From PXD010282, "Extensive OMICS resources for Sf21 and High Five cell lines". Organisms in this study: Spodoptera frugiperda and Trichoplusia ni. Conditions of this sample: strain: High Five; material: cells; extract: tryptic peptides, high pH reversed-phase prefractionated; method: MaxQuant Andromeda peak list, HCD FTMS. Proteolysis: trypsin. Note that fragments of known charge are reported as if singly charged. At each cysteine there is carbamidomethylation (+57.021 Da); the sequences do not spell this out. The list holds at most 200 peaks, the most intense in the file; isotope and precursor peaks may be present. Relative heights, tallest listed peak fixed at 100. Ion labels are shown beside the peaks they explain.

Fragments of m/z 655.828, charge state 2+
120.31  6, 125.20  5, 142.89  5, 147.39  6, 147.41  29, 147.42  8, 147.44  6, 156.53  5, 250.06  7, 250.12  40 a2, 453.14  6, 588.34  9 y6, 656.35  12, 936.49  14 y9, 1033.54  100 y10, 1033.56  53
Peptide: NYPPNHPLSGSK
Certainty: 90%
Calculated mass: 1309.6415 Da
Order not shown by the fragments: N1-Y2, P4-H6, P7-K12